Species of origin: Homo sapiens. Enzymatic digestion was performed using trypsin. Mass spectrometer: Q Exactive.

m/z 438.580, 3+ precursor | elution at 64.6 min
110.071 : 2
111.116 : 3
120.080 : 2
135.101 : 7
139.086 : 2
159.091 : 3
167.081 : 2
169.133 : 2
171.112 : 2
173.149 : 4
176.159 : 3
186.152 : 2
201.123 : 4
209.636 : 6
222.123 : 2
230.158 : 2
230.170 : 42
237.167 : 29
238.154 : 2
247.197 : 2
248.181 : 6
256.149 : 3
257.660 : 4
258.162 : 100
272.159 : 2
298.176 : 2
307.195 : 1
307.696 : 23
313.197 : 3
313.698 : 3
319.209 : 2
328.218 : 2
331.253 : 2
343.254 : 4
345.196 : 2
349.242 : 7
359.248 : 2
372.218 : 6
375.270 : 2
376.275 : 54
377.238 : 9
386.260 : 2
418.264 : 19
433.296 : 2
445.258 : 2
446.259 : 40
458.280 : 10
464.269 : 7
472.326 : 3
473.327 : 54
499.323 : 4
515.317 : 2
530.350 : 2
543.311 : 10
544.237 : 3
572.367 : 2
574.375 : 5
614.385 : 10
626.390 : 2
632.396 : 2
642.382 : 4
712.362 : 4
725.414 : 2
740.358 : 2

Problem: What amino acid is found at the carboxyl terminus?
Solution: K, that is, lysine.

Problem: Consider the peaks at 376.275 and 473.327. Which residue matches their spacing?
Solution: The gap is 97.052, which matches proline (P), residue mass 97.053.

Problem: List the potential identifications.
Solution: [+229.1629]-FS[+79.9663]PVTPK[+229.1629]
How sure: 99%
Runners-up: -

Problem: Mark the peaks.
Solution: 376.275 (y1), 473.327 (y2), 237.167 (y2²⁺), 574.375 (y3), 377.238 (b1), 544.237 (b2), 740.358 (b4), 359.248 (y1-NH3), 328.218 (y4-H2O²⁺), 446.259 (b2-H3PO4), 543.311 (b3-H3PO4), 642.382 (b4-H3PO4), 349.242 (a1), 712.362 (a4), 201.123 (internal VT), 298.176 (internal PVT), 120.080 (immonium F), 230.170 (cleaved tag)